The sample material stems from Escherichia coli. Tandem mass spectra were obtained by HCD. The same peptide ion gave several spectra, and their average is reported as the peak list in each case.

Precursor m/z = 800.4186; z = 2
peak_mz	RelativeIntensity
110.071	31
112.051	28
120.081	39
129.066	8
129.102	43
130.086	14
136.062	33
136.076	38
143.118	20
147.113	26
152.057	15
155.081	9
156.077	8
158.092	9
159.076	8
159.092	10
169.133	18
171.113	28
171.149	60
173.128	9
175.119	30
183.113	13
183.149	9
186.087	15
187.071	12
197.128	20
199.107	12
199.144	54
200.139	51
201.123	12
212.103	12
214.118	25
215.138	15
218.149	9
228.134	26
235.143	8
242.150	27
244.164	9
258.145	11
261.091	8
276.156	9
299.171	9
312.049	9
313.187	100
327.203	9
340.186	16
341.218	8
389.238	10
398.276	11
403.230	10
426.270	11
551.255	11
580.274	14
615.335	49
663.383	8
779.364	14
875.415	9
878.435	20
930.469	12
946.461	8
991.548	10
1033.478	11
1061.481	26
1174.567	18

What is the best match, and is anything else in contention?
VVNIIN[+0.9840]AMEPEIEK
Reliability: confident, 99%
Alternative assignments: -

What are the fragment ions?
147.113 -> y1+ | 276.156 -> y2+ | 389.238 -> y3+ | 615.335 -> y5+ | 875.415 -> y7+ | 946.461 -> y8+ | 1061.481 -> y9+ | 1174.567 -> y10+ | 199.144 -> b2+ | 313.187 -> b3+ | 426.270 -> b4+ | 129.102 -> y1-H2O+ | 130.086 -> y1-NH3+ | 258.145 -> y2-H2O+ | 171.149 -> a2+ | 398.276 -> a4+ | 327.203 -> int VNI | 340.186 -> int PEI | 341.218 -> int NII